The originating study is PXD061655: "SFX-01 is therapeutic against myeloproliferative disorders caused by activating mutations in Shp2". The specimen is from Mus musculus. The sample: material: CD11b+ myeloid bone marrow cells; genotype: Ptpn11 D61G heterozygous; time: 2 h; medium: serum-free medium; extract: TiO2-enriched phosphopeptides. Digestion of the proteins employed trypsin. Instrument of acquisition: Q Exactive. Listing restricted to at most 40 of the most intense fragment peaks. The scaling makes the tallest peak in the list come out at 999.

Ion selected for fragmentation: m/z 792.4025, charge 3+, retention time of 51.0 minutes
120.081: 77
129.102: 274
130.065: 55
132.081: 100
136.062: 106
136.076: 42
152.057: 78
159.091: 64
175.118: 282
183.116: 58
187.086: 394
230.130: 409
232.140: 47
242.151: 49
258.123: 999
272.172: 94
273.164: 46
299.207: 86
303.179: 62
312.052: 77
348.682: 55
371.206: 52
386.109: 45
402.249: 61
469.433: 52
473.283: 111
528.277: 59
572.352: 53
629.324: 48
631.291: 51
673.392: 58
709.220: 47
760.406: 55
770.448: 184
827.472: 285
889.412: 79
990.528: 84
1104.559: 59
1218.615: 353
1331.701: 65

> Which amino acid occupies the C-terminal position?
Arginine, written R.

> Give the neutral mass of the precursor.
Neutral mass = 3 × (m/z − 1.00728) = 2374.186 Da.

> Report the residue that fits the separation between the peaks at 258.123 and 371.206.
A gap of 113.083 fits leucine or isoleucine (L/I), residue mass 113.084.

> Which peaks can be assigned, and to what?
175.118 (y1 +R), 303.179 (y2 +Q), 402.249 (y3 +V), 473.283 (y4 +A), 572.352 (y5 +V), 673.392 (y6 +T), 770.448 (y7 +P), 827.472 (y8 +G), 990.528 (y9 +Y), 1104.559 (y10 +N), 1218.615 (y12 +GG), 1331.701 (y13 +L), 258.123 (b2 +AW), 371.206 (b3 +I), 230.130 (a2), 299.207 (internal KLG), 136.076 (Y immonium), 159.091 (W immonium)

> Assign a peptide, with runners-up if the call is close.
AWIGGVGDC(+57.02)KLGGNYGPTVAVQR 99%

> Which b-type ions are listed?
b2 and b3.

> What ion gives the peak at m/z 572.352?
That's y5 at m/z 572.352, in other words the last 5 residues (VAVQR), charge 1+.